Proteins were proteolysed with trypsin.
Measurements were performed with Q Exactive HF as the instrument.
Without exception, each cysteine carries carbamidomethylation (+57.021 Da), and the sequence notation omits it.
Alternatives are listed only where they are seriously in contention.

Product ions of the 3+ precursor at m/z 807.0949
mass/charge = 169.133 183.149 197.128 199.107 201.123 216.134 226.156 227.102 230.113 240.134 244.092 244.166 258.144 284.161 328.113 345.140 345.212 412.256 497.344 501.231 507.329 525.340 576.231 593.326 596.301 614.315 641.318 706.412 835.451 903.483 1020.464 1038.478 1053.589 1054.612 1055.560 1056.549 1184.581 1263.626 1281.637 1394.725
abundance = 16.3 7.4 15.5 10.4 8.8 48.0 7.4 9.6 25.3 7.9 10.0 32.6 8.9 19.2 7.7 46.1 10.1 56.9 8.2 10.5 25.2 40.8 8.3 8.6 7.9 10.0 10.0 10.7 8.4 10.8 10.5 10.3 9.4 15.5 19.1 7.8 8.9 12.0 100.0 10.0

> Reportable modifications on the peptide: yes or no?
Nope.

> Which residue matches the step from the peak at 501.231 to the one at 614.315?
Between the peaks lies a gap of 113.084, matching leucine or isoleucine (L/I), for which the residue mass is 113.084.

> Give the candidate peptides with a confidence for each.
1. GVTQDIPVSKIPEGYELTFTPK (99%)

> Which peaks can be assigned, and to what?
int. PV-CO 169.133; int. PV 197.128; int. TP 199.107; int. VT 201.123; int. SK 216.134; y2-H2O 226.156; int. PE 227.102; int. TQ 230.113; b3-H2O 240.134; int. QD 244.092; y2 244.166; b3 258.144; int. PVS 284.161; int. TQD 345.140; y3 345.212; int. PVSK 412.256; b5 501.231; int. PVSKI 525.340; int. PEGYE 576.231; y5 593.326; b6-H2O 596.301; b6 614.315; y11 2+ 641.318; y6 706.412; y7 835.451; y16 2+ 903.483; y10 1184.581; y11-H2O 1263.626; y11 1281.637; y12 1394.725

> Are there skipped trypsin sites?
1, on the C-terminal side of K10.

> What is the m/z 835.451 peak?
The identity of the m/z 835.451 peak is y7: the last 7 residues (ELTFTPK), charge 1+.